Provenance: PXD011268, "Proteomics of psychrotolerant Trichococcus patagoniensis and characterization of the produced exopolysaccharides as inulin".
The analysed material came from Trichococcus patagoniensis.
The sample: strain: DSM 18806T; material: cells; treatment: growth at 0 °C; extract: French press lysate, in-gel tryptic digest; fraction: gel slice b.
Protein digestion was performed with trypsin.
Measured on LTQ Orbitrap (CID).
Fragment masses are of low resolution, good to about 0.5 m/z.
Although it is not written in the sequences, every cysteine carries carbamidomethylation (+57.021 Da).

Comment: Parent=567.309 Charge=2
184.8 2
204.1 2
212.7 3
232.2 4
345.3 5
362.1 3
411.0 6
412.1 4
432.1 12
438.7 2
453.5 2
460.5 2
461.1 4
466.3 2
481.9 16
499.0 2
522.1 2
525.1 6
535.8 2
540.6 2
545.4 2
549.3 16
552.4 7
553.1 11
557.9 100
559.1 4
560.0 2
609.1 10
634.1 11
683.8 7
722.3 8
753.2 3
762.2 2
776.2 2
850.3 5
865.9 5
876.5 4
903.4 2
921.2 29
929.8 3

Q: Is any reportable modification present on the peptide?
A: None.

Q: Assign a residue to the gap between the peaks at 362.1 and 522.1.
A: The separation is 160.0, consistent with cysteine (C) with carbamidomethylation at residue mass 160.0.

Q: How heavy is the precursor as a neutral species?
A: Mass (neutral) 1132.603 Da, computed as (m/z − 1.00728) × 2.

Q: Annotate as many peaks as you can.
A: y2 at 204.1 | y4 at 362.1 | y5 at 522.1 | y6 at 609.1 | y7 at 722.3 | y8 at 850.3 | y9 at 921.2 | y9 2+ at 461.1 | b4 at 412.1 | b5 at 525.1 | y9-H2O at 903.4 | p-H2O 2+ at 557.9

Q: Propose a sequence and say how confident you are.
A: IVAQLSCGTGK
P(correct): 99%

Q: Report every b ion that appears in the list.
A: b4 and b5.

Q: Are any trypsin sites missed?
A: No missed sites.

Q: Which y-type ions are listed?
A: y2, y4, y5, y6, y7, y8 and y9.

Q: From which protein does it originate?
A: 2,4-dienoyl-CoA reductase-like NADH-dependent reductase (Old Yellow Enzyme family) (C8U37_11831, A0A2T5IEG9), residues 99 to 109.